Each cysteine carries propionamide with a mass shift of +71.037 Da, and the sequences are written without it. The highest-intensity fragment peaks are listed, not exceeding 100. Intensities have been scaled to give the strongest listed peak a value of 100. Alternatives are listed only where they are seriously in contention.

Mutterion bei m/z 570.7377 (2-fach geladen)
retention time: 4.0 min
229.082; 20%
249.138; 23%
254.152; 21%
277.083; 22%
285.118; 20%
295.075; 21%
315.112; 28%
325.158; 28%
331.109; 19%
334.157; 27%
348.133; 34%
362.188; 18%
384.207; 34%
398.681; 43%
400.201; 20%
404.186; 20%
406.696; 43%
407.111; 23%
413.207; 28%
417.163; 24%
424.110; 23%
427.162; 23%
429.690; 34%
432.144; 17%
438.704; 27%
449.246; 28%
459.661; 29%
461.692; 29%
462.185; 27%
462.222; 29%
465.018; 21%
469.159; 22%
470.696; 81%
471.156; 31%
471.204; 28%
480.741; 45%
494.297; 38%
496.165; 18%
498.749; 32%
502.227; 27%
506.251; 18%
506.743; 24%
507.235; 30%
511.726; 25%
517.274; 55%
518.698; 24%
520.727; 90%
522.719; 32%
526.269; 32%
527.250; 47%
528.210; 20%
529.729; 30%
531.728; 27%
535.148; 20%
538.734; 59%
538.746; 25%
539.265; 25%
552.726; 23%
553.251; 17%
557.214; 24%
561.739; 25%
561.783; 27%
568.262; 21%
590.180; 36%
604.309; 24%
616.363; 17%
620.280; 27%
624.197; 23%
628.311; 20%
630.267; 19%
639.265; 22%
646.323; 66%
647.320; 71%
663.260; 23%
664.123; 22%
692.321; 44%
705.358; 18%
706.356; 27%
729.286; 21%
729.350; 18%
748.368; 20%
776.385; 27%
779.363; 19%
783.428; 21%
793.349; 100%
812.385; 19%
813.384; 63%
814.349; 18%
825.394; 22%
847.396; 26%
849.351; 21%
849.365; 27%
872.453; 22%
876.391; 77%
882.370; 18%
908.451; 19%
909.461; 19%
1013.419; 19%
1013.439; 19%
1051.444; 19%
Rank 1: AEM[+15.9949]M[+15.9949]ELNDR
Probability correct: 99%
Calculated monoisotopic mass: 1139.4587 Da
Precursor mass error: +1.9 ppm
Intensity explained: 20%
Bond coverage: 5 of 8
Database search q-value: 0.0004
Protein match: Glial fibrillary acidic protein (GFAP, P14136)
Neutral mass: 1139.461 Da
Annotated peaks: 404.19 (y3); 461.69 (y7-H2O^2+); 462.19 (y7-NH3^2+); 470.70 (y7^2+); 517.27 (y4); 538.73 (precursor-CH4SO^2+); 561.74 (precursor-H2O^2+); 624.20 (b5); 628.31 (y5-H2O); 646.32 (y5); 729.35 (y6-CH4SO); 793.35 (y6); 876.39 (y7-CH4SO)

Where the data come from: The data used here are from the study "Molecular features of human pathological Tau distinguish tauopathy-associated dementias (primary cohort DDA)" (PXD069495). This one is from Homo sapiens. Digested with trypsin. The mass spectrometer used for acquisition was timsTOF Pro.